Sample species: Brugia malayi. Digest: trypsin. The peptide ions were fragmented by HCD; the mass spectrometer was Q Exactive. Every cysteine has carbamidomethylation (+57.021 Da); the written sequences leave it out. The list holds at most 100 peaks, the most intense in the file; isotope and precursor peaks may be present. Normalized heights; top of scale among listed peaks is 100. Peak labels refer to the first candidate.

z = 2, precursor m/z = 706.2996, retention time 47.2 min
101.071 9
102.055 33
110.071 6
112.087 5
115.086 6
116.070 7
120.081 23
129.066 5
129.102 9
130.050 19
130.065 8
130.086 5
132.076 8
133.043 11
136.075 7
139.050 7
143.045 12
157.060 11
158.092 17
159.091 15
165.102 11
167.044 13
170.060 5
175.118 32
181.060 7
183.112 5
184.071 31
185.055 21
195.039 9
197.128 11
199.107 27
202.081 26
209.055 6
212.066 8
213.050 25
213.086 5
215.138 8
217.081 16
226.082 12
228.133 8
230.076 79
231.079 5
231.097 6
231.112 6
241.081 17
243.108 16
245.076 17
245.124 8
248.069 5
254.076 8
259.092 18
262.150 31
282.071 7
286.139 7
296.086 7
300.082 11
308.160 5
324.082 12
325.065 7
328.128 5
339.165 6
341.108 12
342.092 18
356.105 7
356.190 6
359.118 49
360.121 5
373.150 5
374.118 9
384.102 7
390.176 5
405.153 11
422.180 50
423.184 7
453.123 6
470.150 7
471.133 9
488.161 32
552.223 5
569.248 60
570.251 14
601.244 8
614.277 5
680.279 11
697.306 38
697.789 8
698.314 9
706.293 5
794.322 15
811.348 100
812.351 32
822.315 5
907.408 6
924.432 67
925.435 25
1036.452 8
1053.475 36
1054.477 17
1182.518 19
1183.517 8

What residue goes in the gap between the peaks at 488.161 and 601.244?
Between the peaks lies a gap of 113.083, matching leucine or isoleucine (L/I), for which the residue mass is 113.084.

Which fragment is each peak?
- 175.12: y1 +R
- 262.15: y2 +S
- 422.18: y3 +C
- 569.25: y4 +F
- 697.31: y5 +Q
- 811.35: y6 +N
- 924.43: y7 +L
- 1053.48: y8 +E
- 1182.52: y9 +E
- 230.08: b2 +ND
- 359.12: b3 +E
- 488.16: b4 +E
- 601.24: b5 +L
- 158.09: y1-17
- 245.12: y2-17
- 405.15: y3-17
- 552.22: y4-17
- 680.28: y5-17
- 794.32: y6-17
- 907.41: y7-17
- 1036.45: y8-17
- 212.07: b2-18
- 213.05: b2-17
- 341.11: b3-18
- 342.09: b3-17
- 470.15: b4-18
- 471.13: b4-17
- 202.08: a2
- 697.79: prec-17^2
- 706.29: prec^2
- 217.08: internal DE-28
- 228.13: internal LN
- 231.10: internal EE-28
- 241.08: internal EE-18
- 243.11: internal NQ
- 245.08: internal DE
- 248.07: internal CS
- 259.09: internal EE
- 356.11: internal DEE-18
- 356.19: internal LNQ
- 374.12: internal DEE
- 390.18: internal NQF
- 101.07: imm Q
- 102.06: imm E
- 112.09: imm R-17
- 120.08: imm F
- 133.04: imm C(cam)
- 231.08: b2 13C
- 360.12: b3 13C
- 423.18: y3 13C
- 570.25: y4 13C
- 698.31: y5 13C
- 812.35: y6 13C
- 925.44: y7 13C
- 1054.48: y8 13C
- 1183.52: y9 13C

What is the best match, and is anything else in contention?
* NDEELNQFCSR [99%]

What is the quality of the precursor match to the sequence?
The calculated m/z comes out at 706.2990, for an error of +0.9 ppm.

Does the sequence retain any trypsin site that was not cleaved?
Zero.

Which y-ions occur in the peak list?
y1, y2, y3, y4, y5, y6, y7, y8 and y9.

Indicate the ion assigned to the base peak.
You are looking at y6 at m/z 811.348, which corresponds to the last 6 residues (NQFCSR), charge 1+.